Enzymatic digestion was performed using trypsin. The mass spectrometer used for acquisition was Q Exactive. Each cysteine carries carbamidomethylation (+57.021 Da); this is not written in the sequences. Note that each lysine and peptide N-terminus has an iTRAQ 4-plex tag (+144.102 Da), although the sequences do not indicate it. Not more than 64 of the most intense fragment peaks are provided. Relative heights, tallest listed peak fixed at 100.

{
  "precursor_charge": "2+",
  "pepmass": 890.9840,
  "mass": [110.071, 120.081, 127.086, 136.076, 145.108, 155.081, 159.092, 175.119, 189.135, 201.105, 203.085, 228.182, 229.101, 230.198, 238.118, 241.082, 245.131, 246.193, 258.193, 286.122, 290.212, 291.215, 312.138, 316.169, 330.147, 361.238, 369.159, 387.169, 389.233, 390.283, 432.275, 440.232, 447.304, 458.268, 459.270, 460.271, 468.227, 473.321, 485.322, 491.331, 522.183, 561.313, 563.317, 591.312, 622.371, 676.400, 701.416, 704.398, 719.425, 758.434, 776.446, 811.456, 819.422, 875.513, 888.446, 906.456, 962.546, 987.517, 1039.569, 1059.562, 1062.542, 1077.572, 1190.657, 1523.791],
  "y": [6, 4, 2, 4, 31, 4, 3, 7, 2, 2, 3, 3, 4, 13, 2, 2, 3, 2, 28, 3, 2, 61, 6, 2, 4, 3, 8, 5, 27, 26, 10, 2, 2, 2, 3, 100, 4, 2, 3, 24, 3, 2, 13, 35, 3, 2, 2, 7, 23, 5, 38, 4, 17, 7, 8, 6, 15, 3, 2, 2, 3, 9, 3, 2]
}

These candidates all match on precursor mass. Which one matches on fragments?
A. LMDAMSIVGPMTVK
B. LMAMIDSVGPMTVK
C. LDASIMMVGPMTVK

B, i.e. LMAMIDSVGPMTVK. b and y ions with a match: 12 for A, 18 for B and 11 for C.

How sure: high, 99%
Fragment ions: int. GP-CO 127.086, tag ion 145.108, int. GP 155.081, int. PM-CO 201.105, int. MA 203.085, int. PM 229.101, a1 230.198, int. MI 245.131, b1 258.193, int. GPM 286.122, y1 291.215, int. PMT-H2O 312.138, int. AMI 316.169, int. PMT 330.147, a2 361.238, int. GPMT 387.169, b2 389.233, y2 390.283, a3 432.275, b3 460.271, y3-H2O 473.321, y3 491.331, a4 563.317, b4 591.312, y4 622.371, a5 676.400, y5-H2O 701.416, b5 704.398, y5 719.425, y6-H2O 758.434, y6 776.446, b6 819.422, y7 875.513, b7-H2O 888.446, b7 906.456, y8 962.546, b8-H2O 987.517, y9-H2O 1059.562, b9 1062.542, y9 1077.572, y10 1190.657